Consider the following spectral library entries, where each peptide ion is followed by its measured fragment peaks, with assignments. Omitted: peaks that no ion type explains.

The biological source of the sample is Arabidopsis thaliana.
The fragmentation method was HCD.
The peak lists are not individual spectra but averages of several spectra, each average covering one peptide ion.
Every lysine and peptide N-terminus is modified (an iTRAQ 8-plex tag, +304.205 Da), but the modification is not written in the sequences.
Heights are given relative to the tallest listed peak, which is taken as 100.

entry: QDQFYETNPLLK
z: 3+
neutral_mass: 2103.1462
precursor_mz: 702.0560
ms2:
  - [102.055, 7, "imm E"]
  - [136.075, 100, "imm Y"]
  - [183.149, 42, "internal PL-28"]
  - [211.144, 20, "internal PL"]
  - [216.097, 6, "internal TN"]
  - [244.092, 9, "internal DQ"]
  - [293.112, 9, "internal YE"]
  - [305.210, 11, "whole tag"]
  - [433.267, 38, "b1"]
  - [451.314, 50, "y1"]
  - [548.294, 55, "b2"]
  - [564.398, 40, "y2"]
  - [648.358, 9, "a3"]
  - [676.353, 70, "b3"]
  - [677.483, 10, "y3"]
  - [774.535, 16, "y4"]
  - [795.427, 21, "a4"]
  - [823.421, 48, "b4"]
  - [958.492, 5, "a5"]
  - [986.484, 11, "b5"]
Chance of being right: 0.99

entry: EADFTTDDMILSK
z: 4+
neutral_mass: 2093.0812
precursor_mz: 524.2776
ms2:
  - [104.053, 27, "imm M"]
  - [305.207, 21, "whole tag"]
  - [332.108, 43, "internal TDD"]
  - [434.249, 65, "b1"]
  - [451.313, 57, "y1"]
  - [505.288, 21, "b2"]
  - [538.346, 51, "y2"]
  - [620.316, 100, "b3"]
  - [651.429, 21, "y3"]
  - [767.382, 23, "b4"]
Chance of being right: 0.99

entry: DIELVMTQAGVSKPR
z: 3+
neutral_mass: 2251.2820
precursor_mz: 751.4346
ms2:
  - [104.052, 11, "imm M"]
  - [255.145, 13, "y2-17"]
  - [272.171, 17, "y2"]
  - [305.210, 15, "whole tag"]
  - [420.235, 92, "b1"]
  - [533.319, 33, "b2"]
  - [662.361, 100, "b3"]
  - [775.446, 58, "b4"]
  - [791.501, 15, "y4"]
  - [874.514, 23, "b5"]
  - [947.591, 23, "y6"]
  - [1018.628, 19, "y7"]
Chance of being right: 0.99

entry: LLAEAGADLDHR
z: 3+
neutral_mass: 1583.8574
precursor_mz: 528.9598
ms2:
  - [102.055, 21, "imm E"]
  - [110.071, 100, "imm H"]
  - [175.118, 51, "y1"]
  - [305.210, 16, "whole tag"]
  - [312.177, 86, "y2"]
  - [390.299, 10, "a1"]
  - [418.292, 97, "b1"]
  - [419.301, 9, "b1 M+1"]
  - [531.376, 35, "b2"]
  - [602.414, 19, "b3"]
  - [655.317, 8, "y5"]
Chance of being right: 0.99